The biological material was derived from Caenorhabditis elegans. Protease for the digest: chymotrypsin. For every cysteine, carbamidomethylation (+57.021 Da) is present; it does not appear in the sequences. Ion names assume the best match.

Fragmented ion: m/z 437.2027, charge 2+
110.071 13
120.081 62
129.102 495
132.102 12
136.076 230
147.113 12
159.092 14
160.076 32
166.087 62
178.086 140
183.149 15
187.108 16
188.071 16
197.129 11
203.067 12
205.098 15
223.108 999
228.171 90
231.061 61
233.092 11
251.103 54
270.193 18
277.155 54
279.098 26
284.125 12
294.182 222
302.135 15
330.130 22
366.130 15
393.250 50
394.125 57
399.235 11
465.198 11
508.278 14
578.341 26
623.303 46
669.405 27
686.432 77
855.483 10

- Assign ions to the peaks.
  166.087 -> y1 +F; 294.182 -> y2 +K; 393.250 -> y3 +V; 508.278 -> y4 +D; 623.303 -> y5 +D; 251.103 -> b2 +SY; 366.130 -> b3 +D; 277.155 -> y2-NH3; 233.092 -> b2-H2O; 223.108 -> a2; 203.067 -> internal-DD-CO; 228.171 -> internal-VK; 231.061 -> internal-DD; 279.098 -> internal-YD; 330.130 -> internal-DDV; 394.125 -> internal-YDD; 120.081 -> imm F; 136.076 -> imm Y

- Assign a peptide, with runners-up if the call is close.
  {"SYDDVKF": 0.98}

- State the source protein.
  Putative glucosylceramidase 4 (gba-4, Q9UB00), residues 155 to 161.

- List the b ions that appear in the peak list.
  b2 and b3.